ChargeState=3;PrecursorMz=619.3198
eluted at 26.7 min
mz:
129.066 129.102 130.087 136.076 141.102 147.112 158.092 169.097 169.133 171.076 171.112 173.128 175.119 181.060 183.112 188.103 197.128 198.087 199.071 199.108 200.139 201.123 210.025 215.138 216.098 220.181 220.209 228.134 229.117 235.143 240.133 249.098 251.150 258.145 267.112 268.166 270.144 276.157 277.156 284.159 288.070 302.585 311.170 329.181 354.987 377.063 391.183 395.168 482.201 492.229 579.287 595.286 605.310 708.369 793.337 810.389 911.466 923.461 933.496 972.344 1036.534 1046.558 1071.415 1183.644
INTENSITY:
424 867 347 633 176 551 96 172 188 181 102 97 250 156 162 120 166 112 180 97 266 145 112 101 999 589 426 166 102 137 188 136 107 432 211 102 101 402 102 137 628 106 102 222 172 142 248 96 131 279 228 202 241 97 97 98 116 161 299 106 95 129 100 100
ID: TNISQEHITNILTDEK, probability 0.99
Modified residues: none; Elemental formula: C78H130N22O30; Precursor error: +2.8 ppm; Matched intensity: 44%; Protein match: Coatomer alpha subunit, putative (PF3D7_0606700, C6KSR5); Location: 1130-1145; Organism: Plasmodium falciparum
Fragment annotation: 216.098 b2; 129.102 y1-H2O; 147.112 y1; 258.145 y2-H2O; 276.157 y2; 130.087 y1-NH3; 933.496 y8; 492.229 y4; 391.183 y3; 605.310 y5; 329.181 b3; 199.071 b2-NH3; 923.461 b8; 482.201 internal SQEH; 1046.558 y9; 188.103 a2; 198.087 b2-H2O; 311.170 b3-H2O; 1183.644 y10; 810.389 b7; 793.337 b7-NH3; 395.168 internal QEH

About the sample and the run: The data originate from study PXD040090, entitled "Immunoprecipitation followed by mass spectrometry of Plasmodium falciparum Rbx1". Species: Plasmodium falciparum 3D7. Sample conditions: genotype: episomal PfRbx1-myc expression; treatment: Myc-Trap immunoprecipitation; extract: anti-Myc immunoprecipitate eluate. Proteins were digested with trypsin. Mass spectrometer Q Exactive HF, fragmentation HCD.